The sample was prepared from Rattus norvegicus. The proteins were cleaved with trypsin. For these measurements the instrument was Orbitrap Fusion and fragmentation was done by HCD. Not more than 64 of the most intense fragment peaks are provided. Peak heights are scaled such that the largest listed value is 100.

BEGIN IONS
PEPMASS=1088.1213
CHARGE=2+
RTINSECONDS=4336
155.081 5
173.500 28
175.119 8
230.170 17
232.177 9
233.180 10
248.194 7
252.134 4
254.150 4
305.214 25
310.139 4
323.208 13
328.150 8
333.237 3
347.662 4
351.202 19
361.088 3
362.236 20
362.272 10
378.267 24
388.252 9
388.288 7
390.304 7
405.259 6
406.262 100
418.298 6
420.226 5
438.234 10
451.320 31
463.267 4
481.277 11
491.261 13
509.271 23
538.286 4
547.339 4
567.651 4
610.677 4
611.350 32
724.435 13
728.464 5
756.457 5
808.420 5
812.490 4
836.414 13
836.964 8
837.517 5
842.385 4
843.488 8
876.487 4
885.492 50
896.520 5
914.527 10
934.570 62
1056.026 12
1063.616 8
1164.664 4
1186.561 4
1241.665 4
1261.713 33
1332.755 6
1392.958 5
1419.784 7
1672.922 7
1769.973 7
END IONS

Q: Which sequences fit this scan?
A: (+304.21)-TPPGVSAPTEPLLC(+57.02)K(+304.21), secure

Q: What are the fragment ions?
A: 155.081 is internal PG, 252.134 is internal PPG, 254.150 is internal PGV, 305.214 is intact tag, 310.139 is internal PTE-H2O, 328.150 is internal PTE, 351.202 is internal PPGV, 378.267 is a1+, 406.262 is b1+, 438.234 is internal PPGVS, 451.320 is y1+, 509.271 is internal PPGVSA, 538.286 is internal PTEPL, 611.350 is y2+, 724.435 is y3+, 728.464 is a5+, 756.457 is b5+, 836.964 is y13++, 837.517 is y4+, 843.488 is b6+, 876.487 is y14-H2O++, 885.492 is y14++, 896.520 is b7-H2O+, 914.527 is b7+, 934.570 is y5+, 1063.616 is y6+, 1164.664 is y7+, 1241.665 is b10+, 1261.713 is y8+, 1332.755 is y9+, 1419.784 is y10+, 1672.922 is y13+, 1769.973 is y14+

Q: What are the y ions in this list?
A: y1, y2, y3, y4, y5, y6, y7, y8, y9, y10, y13 and y14.

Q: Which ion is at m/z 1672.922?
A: m/z 1672.922 is due to y13+, that is, the last 13 residues (PGVSAPTEPLLCK), charge 1+.